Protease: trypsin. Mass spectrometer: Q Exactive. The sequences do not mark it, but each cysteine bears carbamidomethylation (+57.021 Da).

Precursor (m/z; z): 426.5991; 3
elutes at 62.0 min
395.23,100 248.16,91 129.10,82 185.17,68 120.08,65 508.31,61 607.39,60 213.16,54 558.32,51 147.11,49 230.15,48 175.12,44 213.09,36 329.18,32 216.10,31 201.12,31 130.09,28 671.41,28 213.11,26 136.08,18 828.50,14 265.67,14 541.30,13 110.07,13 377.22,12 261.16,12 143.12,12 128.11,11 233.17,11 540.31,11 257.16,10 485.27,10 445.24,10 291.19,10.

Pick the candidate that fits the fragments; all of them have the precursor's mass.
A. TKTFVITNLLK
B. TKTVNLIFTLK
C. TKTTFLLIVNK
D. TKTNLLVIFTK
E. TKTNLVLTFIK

D: TKTNLLVIFTK. Ion matches (b and y): 2 for A, 3 for B, 3 for C, 9 for D and 5 for E.

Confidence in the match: confident, 99%
Assignments:
| m/z | ion |
|---|---|
| 120.08 | immonium F |
| 129.10 | y1-H2O+ |
| 130.09 | y1-NH3+ |
| 147.11 | y1+ |
| 185.17 | int LV-CO |
| 213.16 | int LV |
| 216.10 | int TN |
| 230.15 | b2+ |
| 233.17 | int IF-CO |
| 248.16 | y2+ |
| 261.16 | int IF |
| 329.18 | int TNL |
| 377.22 | y3-H2O+ |
| 395.23 | y3+ |
| 445.24 | b4+ |
| 508.31 | y4+ |
| 540.31 | b5-H2O+ |
| 541.30 | b5-NH3+ |
| 558.32 | b5+ |
| 607.39 | y5+ |
| 671.41 | b6+ |